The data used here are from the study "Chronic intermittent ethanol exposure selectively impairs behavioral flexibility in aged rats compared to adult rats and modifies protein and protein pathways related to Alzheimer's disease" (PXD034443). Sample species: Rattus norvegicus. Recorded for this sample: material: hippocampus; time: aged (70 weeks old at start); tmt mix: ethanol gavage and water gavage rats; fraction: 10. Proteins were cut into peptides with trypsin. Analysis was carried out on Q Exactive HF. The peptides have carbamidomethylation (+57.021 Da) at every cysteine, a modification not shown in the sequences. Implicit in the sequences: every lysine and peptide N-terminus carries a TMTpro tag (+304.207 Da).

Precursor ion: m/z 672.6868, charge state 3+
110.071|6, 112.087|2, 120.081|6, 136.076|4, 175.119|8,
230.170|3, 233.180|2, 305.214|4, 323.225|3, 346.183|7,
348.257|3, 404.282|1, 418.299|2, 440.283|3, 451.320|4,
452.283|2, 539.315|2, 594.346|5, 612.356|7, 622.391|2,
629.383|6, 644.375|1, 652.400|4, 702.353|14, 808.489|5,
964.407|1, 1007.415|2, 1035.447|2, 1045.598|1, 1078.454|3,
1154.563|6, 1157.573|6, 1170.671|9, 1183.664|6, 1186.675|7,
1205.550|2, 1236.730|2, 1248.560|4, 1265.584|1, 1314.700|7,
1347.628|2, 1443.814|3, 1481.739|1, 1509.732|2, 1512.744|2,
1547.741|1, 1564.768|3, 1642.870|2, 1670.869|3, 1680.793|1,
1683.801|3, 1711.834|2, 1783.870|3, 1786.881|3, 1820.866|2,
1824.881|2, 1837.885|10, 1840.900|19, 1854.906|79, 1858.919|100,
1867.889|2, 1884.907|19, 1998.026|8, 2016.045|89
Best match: FSLVGIAGQDLNEGNR with a sodium ion in place of a proton (+21.982 Da); the site is not settled - 40%; alternatively something else - 60%
Fragment matches: 175.119 [y1], 346.183 [y3], 702.353 [y6], 1265.584 [y12], 1564.768 [y15], 452.283 [b1], 539.315 [b2], 652.400 [b3], 808.489 [b5], 1314.700 [b10], 1670.869 [b13], 1007.415 [y9-17], 1078.454 [y10-17], 1248.560 [y12-17], 1347.628 [y13-17], 1547.741 [y15-17], 1642.870 [a13], 2016.045 [parent], 112.087 [imm R-17], 120.081 [imm F], 305.214 [tag ion]